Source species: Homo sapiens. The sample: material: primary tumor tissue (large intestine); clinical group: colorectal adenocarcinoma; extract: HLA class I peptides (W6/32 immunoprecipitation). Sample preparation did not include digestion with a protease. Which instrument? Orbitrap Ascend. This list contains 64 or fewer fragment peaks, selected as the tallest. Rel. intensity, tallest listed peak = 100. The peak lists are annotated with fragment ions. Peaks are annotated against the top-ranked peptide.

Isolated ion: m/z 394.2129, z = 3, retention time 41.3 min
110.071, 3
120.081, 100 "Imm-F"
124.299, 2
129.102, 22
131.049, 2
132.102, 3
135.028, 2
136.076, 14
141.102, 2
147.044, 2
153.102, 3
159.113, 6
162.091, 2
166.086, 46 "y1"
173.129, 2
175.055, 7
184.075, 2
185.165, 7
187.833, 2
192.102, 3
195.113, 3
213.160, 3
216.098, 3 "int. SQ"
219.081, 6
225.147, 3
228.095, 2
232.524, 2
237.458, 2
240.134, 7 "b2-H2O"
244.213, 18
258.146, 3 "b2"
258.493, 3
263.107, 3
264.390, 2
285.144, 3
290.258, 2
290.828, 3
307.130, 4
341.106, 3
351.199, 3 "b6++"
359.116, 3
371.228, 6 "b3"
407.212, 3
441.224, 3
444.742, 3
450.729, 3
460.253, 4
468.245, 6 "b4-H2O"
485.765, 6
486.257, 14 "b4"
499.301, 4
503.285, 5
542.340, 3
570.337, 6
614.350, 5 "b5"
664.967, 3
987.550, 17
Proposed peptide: KELDKSQSVF [almost certain]
Modified residues: none
Chemical formula: C52H85N13O18
Calculated mass: 1179.6136 Da
Backbone bonds with an ion: 6 of 9
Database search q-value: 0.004
From protein: Transmembrane protein 214 (TMEM214, Q6NUQ4)
Taxon: Homo sapiens